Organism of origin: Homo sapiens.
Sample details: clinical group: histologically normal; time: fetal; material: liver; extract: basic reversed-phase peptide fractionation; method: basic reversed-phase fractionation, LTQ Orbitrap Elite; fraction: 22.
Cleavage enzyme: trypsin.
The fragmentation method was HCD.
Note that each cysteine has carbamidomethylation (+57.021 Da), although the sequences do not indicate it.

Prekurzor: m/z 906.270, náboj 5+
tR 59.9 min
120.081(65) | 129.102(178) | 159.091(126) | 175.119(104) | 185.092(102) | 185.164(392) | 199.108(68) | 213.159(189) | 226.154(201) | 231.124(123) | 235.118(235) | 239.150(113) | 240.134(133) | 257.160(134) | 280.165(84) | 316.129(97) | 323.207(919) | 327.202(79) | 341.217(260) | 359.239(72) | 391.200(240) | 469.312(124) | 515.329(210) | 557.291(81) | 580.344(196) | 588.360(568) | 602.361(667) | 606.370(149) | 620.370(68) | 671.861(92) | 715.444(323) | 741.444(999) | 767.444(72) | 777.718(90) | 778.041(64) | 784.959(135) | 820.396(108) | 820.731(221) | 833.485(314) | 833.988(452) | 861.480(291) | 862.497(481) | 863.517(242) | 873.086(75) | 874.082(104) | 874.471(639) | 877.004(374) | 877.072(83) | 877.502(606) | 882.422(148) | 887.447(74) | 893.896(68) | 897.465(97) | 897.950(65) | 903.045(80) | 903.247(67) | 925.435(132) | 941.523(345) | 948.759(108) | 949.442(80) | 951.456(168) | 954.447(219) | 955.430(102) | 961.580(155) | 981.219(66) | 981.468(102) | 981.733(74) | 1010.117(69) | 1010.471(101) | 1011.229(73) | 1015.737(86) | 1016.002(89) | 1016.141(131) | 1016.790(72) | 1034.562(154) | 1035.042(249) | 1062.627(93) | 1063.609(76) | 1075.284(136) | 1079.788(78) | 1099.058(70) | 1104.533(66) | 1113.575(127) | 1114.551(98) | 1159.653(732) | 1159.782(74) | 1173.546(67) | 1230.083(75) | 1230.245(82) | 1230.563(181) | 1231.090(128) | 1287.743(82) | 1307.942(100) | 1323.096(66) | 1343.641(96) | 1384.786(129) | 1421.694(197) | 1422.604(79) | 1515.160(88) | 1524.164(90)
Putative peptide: IVQKHPHTGDTKEEKDKDDQEWESPSPPKPTVFISGVIAR picked at isotope +1
Posterior probability: 0.90
Molecular formula: C200H313N55O65
Share of listed intensity explained: 56%
Bonds covered: 21 of 39
Species: Homo sapiens
Measured neutral mass: 4526.314 Da (M+1 peak)
Assigned peaks: y14^2+ (741.44), b3-18 (323.21), y6 (602.36), y17^2+ iso1 (877.50), b5-18 (588.36), y16^2+ iso1 (833.99), a2 (185.16), y17^2+ (877.00), b8 (941.52), y7 (715.44), y16^2+ (833.49), b3 (341.22), internal HP (235.12), b21^3+ iso1 (820.73), b24^3+ (954.45), y5 (515.33), b4-18^2+ (226.15), y11^2+ (580.34), b2 (213.16), y9 (961.58), y19^2+ (1034.56), b5 (606.37), b22^3+ (882.42), y15^2+ (784.96), internal QK (257.16), b23^3+ (925.44), b10 (1113.58), Imm-W (159.09), b4 (469.31), b21^3+ (820.40), y1 (175.12), internal SP (185.09), internal EW (316.13), y10 (1062.63), b12^2+ (671.86), b10^2+ (557.29), internal KPT (327.20), b21^2+ (1230.08), y3 (359.24), internal PT (199.11), Imm-F (120.08)